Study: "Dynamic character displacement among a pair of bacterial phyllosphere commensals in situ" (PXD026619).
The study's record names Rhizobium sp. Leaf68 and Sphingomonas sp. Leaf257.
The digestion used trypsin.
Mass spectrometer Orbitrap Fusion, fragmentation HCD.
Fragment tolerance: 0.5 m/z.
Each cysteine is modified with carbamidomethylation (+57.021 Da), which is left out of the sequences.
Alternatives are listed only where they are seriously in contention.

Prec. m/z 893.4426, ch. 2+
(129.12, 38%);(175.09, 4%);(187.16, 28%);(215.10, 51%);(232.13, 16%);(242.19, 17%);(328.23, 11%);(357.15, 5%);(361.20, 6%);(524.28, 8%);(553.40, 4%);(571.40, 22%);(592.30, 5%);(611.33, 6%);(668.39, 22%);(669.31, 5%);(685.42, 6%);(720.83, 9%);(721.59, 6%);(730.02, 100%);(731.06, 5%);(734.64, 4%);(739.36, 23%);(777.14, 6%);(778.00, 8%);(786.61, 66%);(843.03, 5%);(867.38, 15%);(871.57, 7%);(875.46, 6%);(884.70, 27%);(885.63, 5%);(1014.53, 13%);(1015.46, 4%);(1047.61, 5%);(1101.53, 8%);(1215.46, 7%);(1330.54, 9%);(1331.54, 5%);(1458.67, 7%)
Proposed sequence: TLIKDGGSFQAGSYEGR (prob. 99%)
Modified residues: none | Molecular formula: C77H120N22O27 | Theoretical neutral mass: 1784.8693 Da | Backbone bonds with an ion: 13 of 16 | Order not fixed by the main ion series: A11-S13
Ion assignments: 175.09 y1+, 187.16 a2+, 215.10 b2+, 232.13 y2+, 328.23 b3+, 361.20 y3+, 524.28 y4+, 553.40 b5-H2O+, 571.40 b5+, 668.39 b7-NH3+ or y6+, 685.42 b7+, 720.83 y14-H2O++, 730.02 y14++, 739.36 y7+, 786.61 y15++, 843.03 y16++, 867.38 y8+, 884.70 precursor-H2O++, 1014.53 y9+, 1015.46 y9+ 13C, 1047.61 b10+, 1101.53 y10+, 1215.46 y12+, 1330.54 y13+, 1331.54 y13+ 13C, 1458.67 y14+